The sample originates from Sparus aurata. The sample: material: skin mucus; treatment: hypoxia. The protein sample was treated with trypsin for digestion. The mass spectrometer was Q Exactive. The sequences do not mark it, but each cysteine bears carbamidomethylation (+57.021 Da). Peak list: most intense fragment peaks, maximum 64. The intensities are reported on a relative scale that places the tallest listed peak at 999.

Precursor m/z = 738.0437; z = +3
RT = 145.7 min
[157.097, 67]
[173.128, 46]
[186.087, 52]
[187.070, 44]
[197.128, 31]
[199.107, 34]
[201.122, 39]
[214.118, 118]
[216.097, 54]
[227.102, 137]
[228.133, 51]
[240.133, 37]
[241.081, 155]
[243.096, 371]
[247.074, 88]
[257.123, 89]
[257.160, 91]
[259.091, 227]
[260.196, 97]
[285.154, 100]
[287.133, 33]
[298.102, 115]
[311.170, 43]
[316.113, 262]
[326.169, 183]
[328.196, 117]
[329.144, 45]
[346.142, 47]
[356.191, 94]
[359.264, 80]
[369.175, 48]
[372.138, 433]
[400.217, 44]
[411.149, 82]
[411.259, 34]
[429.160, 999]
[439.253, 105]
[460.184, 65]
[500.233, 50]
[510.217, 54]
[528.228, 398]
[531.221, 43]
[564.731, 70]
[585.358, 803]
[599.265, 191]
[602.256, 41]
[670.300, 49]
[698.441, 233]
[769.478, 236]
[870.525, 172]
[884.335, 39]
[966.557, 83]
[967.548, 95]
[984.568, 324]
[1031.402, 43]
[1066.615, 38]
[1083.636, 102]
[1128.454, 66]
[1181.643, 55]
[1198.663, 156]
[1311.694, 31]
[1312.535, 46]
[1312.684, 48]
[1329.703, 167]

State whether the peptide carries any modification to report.
Yes, it carries acetylation on the N-terminus.

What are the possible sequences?
(+42.01)-AEEGVAAGGVMDVNTALPEVLK
Estimated confidence: confident

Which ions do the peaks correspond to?
y2 (260.196) | y3 (359.264) | y5 (585.358) | y6 (698.441) | y7 (769.478) | y8 (870.525) | y9 (984.568) | y10 (1083.636) | y11 (1198.663) | y12 (1329.703) | b2 (243.096) | b3 (372.138) | b4 (429.160) | b5 (528.228) | b6 (599.265) | b7 (670.300) | y9-H2O (966.557) | y9-NH3 (967.548) | y10-NH3 (1066.615) | y11-NH3 (1181.643) | y12-H2O (1311.694) | y12-NH3 (1312.684) | b4-H2O (411.149) | b5-H2O (510.217) | a5 (500.233) | internal-GV (157.097) | internal-AGG (186.087) | internal-EG (187.070) | internal-PE-CO (199.107) | internal-VN (214.118) | internal-NT (216.097) | internal-PE (227.102) | internal-GVA (228.133) | internal-EE-H2O (241.081) | internal-MD (247.074) | internal-AAGG (257.123) | internal-EE (259.091) | internal-AGGV (285.154) | internal-NTA (287.133) | internal-EEG-H2O (298.102) | internal-EEG (316.113) | internal-PEV (326.169) | internal-DVN (329.144) | internal-VMD (346.142) | internal-NTAL (400.217) | internal-LPEV (439.253) | internal-MDVN (460.184)